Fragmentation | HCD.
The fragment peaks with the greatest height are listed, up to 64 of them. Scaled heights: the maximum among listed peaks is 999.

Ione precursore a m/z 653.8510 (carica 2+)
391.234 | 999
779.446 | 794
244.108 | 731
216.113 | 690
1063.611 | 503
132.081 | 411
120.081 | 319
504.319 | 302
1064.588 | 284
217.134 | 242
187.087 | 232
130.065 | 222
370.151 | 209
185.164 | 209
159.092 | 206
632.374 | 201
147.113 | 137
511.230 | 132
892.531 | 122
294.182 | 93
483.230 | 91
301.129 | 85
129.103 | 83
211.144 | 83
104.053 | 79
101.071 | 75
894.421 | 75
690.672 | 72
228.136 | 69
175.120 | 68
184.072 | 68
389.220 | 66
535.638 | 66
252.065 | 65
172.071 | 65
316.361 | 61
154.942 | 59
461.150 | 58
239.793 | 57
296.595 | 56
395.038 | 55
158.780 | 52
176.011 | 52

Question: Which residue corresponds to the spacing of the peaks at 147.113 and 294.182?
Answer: The peaks are 147.069 apart, matching phenylalanine (F) with residue mass 147.068.

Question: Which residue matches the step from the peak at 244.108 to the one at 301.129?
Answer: The step is 57.021; glycine (G) has residue mass 57.021 and matches it.

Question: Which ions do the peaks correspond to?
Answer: [(101.071, "imm(Q)"), (120.081, "imm(F)"), (129.103, "y1-H2O"), (147.113, "y1"), (159.092, "imm(W)"), (172.071, "int GN"), (211.144, "int LP"), (216.113, "a2"), (228.136, "int NI"), (244.108, "b2"), (294.182, "y2"), (301.129, "b3"), (389.220, "int IFQ"), (391.234, "y3"), (504.319, "y4"), (511.230, "b5-NH3"), (632.374, "y5"), (779.446, "y6"), (892.531, "y7")]

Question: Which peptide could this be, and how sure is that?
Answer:
1. GWGNIFQLPFK, almost certain

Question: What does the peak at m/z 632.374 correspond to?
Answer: The ion observed at m/z 632.374 is y5. It represents the last 5 residues (QLPFK), charge 1+.

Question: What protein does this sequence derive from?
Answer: Protein unc-93 homolog B1 (UNC93B1, Q9H1C4), residues 323 to 333.

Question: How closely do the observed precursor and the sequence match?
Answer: Against the calculated m/z of 653.8508, the error is +0.3 ppm.

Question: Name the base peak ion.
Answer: m/z: 391.234 | Ion: y3 | Description: the last 3 residues (PFK), charge 1+